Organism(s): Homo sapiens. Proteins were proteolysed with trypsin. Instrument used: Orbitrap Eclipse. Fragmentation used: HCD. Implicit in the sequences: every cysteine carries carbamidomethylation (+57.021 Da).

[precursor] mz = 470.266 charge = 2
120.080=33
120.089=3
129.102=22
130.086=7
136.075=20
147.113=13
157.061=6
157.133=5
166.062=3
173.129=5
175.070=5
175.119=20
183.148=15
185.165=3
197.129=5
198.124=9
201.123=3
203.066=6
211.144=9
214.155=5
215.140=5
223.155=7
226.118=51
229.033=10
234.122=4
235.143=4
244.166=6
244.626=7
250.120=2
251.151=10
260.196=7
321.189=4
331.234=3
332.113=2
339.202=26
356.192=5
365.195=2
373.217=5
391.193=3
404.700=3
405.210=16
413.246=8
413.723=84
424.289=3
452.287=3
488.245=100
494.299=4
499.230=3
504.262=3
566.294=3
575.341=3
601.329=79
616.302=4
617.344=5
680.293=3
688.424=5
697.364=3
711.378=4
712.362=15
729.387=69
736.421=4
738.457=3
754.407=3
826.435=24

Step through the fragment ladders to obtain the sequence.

Given a precursor m/z of 470.266 and a charge of 2+, the neutral mass equals 938.517 Da.

y fragments, read from the C-terminus, starting with one water and one proton (19.018):
y1 175.119: +156.101 = R
y3 391.193: +216.074 = possibly D + T, or E + S
y4 488.245: +97.052 = P
y5 601.329: +113.084 = L/I
y6 729.387: +128.058 = Q
y7 826.435: +97.048 = P
End of the y ladder to MH+: 113.09 = L/I

We read the b series from the N-terminus, starting from a proton (1.007):
b2 211.144: +210.137 = possibly L/I + P
b3 339.202: +128.058 = Q
b4 452.287: +113.085 = L/I

These singly charged ions give only part of the sequence: LPQLP[gap 216.074]R. L is written for L/I.

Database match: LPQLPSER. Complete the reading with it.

SE weighs 216.075, for the gap of 216.074.
Peptide mass: 938.519 Da (calculated).

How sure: firm
Annotation:
488.245  y4
413.723  y7++
601.329  y5
729.387  y6
226.118  int PQ
339.202  b3
826.435  y7
175.119  y1
405.210  y7-NH3++
712.362  y6-NH3
183.148  a2
211.144  b2
198.124  int PQ-CO
244.626  y4++
356.192  y6-H2O++
321.189  b3-H2O
711.378  y6-H2O
452.287  b4
391.193  y3
424.289  a4
365.195  y6++